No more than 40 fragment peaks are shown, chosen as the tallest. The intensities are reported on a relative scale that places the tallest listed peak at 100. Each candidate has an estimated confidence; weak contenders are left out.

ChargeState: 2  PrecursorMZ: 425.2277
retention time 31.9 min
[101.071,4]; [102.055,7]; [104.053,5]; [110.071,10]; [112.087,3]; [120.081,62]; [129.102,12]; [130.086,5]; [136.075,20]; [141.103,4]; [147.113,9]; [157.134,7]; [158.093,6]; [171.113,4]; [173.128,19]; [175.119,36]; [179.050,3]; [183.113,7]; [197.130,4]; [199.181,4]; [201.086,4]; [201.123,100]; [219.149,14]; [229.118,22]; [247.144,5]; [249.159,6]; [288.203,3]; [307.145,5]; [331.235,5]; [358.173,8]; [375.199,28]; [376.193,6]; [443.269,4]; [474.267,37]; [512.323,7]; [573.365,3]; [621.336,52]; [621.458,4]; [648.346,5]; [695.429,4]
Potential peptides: {"DLFVAER": "95%"}
Modified residues: none; Chemical formula: C38H60N10O12; Calculated monoisotopic mass: 848.4392 Da; Precursor mass error: +1.9 ppm; Explained intensity: 70%; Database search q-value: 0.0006; Stretches of unproven order: D1-L2, A5-E6
Labelled peaks: 175.12 [y1] | 375.20 [y3] | 474.27 [y4] | 621.34 [y5] | 229.12 [b2] | 158.09 [y1-NH3] | 358.17 [b3-H2O] | 201.12 [a2] | 171.11 [VA internal] | 201.09 [AE internal] | 219.15 [FV-CO internal] | 247.14 [FV internal] | 102.06 [imm. E] | 112.09 [imm. R-NH3] | 120.08 [imm. F]

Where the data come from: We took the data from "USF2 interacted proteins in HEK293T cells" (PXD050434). The sample analysed here came from Homo sapiens. Recorded for this sample: strain: HEK293T; material: cells; genotype: overexpression of GFP-USF2; treatment: GFP-Trap pull-down (bait GFP-USF2); extract: GFP-Trap eluate. The protease used was trypsin. MS/MS on Orbitrap Exploris 240, fragmentation by HCD.